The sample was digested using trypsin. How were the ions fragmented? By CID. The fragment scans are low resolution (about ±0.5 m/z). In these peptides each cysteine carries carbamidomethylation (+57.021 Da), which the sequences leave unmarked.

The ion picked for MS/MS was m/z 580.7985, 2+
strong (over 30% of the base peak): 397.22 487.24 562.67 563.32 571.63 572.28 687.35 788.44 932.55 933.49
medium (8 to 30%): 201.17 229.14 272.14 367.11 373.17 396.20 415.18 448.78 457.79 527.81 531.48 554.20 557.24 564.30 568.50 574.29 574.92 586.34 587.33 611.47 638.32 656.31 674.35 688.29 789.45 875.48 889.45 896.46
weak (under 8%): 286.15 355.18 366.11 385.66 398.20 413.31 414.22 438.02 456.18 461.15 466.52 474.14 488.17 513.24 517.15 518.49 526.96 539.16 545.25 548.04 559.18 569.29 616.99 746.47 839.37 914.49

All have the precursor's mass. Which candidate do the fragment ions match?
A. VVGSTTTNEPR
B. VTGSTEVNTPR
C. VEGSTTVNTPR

C, namely VEGSTTVNTPR.

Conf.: confident, 99%
Assignments:
932.55	y(9)
571.63	prec-H2O 2+
933.49	y(9) 13C
788.44	y(7)
687.35	y(6)
487.24	y(4)
586.34	y(5)
373.17	b(4) or y(3)
229.14	b(2)
272.14	y(2)
789.45	y(7) 13C
557.24	b(6)-H2O
674.35	b(7)
656.31	b(7)-H2O
201.17	a(2)
688.29	y(6) 13C
875.48	y(8)
531.48	y(10) 2+
587.33	y(5) 13C
889.45	b(9)
286.15	b(3)
456.18	b(5)-H2O
488.17	y(4) 13C
914.49	y(9)-H2O
474.14	b(5)